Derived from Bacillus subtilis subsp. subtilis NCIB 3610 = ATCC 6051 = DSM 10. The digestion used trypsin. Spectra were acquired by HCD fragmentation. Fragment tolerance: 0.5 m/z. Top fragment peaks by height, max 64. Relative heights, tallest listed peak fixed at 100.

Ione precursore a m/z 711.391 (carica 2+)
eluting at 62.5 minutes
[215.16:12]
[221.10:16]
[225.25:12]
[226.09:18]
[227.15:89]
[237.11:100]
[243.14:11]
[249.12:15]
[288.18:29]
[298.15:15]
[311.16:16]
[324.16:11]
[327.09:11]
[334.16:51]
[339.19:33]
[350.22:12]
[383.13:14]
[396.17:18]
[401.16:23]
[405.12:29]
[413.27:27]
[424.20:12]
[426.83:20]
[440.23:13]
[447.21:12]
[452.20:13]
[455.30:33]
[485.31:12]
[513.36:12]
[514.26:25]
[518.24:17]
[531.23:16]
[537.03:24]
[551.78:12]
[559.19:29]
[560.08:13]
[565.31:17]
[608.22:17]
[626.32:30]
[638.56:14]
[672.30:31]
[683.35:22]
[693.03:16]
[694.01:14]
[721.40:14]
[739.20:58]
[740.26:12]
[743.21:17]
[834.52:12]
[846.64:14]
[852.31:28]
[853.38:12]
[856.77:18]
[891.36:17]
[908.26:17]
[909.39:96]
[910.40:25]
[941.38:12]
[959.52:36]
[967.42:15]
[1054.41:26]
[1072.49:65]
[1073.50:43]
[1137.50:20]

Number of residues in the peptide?
Residues: 14.

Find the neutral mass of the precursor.
The m/z less the proton mass (1.00728), all multiplied by 2, is 1420.767 Da.

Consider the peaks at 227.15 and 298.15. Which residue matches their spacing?
The spacing comes out at 71.00. That corresponds to alanine (A), residue mass 71.04.

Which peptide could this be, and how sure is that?
IIADTPGAIGYLAF
Confidence: 0.99

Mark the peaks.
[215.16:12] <none>
[221.10:16] <none>
[225.25:12] <none>
[226.09:18] <none>
[227.15:89] <b2>
[237.11:100] <y2>
[243.14:11] <none>
[249.12:15] <none>
[288.18:29] <none>
[298.15:15] <b3>
[311.16:16] <none>
[324.16:11] <none>
[327.09:11] <none>
[334.16:51] <none>
[339.19:33] <none>
[350.22:12] <y3>
[383.13:14] <none>
[396.17:18] <none>
[401.16:23] <none>
[405.12:29] <none>
[413.27:27] <b4>
[424.20:12] <none>
[426.83:20] <none>
[440.23:13] <none>
[447.21:12] <none>
[452.20:13] <none>
[455.30:33] <none>
[485.31:12] <none>
[513.36:12] <y4>
[514.26:25] <b5>
[518.24:17] <none>
[531.23:16] <none>
[537.03:24] <none>
[551.78:12] <none>
[559.19:29] <none>
[560.08:13] <none>
[565.31:17] <none>
[608.22:17] <none>
[626.32:30] <none>
[638.56:14] <none>
[672.30:31] <none>
[683.35:22] <y6>
[693.03:16] <none>
[694.01:14] <none>
[721.40:14] <b8-H2O>
[739.20:58] <none>
[740.26:12] <none>
[743.21:17] <none>
[834.52:12] <b9-H2O>
[846.64:14] <none>
[852.31:28] <none>
[853.38:12] <none>
[856.77:18] <none>
[891.36:17] <none>
[908.26:17] <none>
[909.39:96] <b10>
[910.40:25] <b10 M+1>
[941.38:12] <none>
[959.52:36] <none>
[967.42:15] <none>
[1054.41:26] <none>
[1072.49:65] <b11>
[1073.50:43] <b11 M+1>
[1137.50:20] <none>

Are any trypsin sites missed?
Missed cleavages: none.

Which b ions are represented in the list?
b2, b3, b4, b5, b10 and b11.

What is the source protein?
Phosphate-binding protein PstS (pstS, P46338), residues 202 to 215.